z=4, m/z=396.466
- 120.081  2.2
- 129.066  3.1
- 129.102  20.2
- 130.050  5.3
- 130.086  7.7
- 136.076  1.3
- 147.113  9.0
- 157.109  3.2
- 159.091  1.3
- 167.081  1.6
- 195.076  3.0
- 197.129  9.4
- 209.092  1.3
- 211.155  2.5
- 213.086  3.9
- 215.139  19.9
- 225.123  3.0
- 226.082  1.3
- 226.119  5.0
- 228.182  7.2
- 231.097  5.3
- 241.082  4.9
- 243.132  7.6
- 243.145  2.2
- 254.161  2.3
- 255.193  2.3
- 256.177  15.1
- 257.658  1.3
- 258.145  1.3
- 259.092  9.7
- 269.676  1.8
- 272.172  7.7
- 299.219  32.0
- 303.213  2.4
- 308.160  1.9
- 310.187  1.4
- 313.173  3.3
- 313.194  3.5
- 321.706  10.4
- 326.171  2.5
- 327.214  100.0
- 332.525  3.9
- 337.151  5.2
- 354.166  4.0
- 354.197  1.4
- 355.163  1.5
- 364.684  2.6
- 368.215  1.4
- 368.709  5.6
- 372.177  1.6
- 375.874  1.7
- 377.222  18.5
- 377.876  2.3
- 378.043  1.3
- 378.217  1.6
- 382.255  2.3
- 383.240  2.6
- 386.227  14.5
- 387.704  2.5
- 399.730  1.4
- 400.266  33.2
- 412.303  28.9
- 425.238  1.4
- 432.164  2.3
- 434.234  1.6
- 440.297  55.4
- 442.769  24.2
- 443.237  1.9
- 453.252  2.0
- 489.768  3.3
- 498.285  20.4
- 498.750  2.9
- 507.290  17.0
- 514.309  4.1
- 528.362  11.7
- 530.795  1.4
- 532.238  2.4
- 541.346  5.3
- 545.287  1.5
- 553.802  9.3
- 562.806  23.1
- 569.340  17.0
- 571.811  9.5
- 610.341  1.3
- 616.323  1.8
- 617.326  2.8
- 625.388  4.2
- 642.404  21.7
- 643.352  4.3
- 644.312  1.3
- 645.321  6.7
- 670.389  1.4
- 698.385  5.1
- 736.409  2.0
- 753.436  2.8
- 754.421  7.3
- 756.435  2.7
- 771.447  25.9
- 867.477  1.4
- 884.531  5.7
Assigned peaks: none
Possible peptides: unknown
Measured neutral mass: 1581.835 Da

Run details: The digesting enzyme was trypsin. Fragmentation was carried out by HCD, with Orbitrap Exploris 480 as the instrument.